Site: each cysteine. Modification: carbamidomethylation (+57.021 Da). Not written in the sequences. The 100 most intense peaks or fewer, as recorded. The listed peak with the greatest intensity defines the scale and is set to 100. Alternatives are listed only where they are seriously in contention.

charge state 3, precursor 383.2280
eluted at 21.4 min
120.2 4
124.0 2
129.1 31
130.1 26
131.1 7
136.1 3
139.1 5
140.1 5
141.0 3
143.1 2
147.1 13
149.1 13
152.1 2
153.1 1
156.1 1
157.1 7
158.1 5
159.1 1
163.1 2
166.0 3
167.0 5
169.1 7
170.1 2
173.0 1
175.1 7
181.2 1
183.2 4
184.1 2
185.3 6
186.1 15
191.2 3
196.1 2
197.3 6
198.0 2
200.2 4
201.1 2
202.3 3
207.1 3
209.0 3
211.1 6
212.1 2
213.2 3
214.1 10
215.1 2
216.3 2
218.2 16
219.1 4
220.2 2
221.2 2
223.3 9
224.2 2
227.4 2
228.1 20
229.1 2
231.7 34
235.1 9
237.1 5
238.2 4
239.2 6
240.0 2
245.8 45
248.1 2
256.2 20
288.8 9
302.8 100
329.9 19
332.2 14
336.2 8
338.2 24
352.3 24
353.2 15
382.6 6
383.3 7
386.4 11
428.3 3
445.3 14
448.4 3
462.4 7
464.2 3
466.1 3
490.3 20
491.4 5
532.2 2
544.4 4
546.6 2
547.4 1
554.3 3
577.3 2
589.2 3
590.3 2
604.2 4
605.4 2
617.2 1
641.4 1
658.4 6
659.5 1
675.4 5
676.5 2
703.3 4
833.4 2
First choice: RVPHNVLNAK
Conf.: 0.99
Lower-ranked matches: none found
Modifications: none
Formula: C50H86N18O13
Explained intensity: 53%
Protein match: Protein translocase subunit SecA 1 (secA1, P71533)
Location: 451-460
Precursor neutral mass: 1146.662 Da
Ion assignments: 147.1 y1 | 218.2 y2 | 332.2 y3 | 445.3 y4 | 223.3 y4^2 | 544.4 y5 | 658.4 y6 | 329.9 y6^2 | 256.2 b2 | 490.3 b4 | 245.8 b4^2 | 604.2 b5 | 302.8 b5^2 | 703.3 b6 | 352.3 b6^2 | 235.1 b6^3 | 200.2 y2-H2O | 428.3 y4-NH3 | 239.2 b2-NH3 | 336.2 b3-NH3 | 228.1 a2 | 129.1 a1 or y1-H2O | 491.4 b4 iso1 | 605.4 b5 iso1 | 659.5 y6 iso1

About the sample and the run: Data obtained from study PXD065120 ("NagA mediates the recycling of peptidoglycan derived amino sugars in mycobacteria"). The sample was prepared from Mycolicibacterium smegmatis. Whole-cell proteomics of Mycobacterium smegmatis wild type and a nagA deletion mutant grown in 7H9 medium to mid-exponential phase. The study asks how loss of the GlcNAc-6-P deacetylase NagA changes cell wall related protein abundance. Protease: trypsin. MS instrument: Orbitrap Fusion. Fragment tolerance: 0.5 m/z.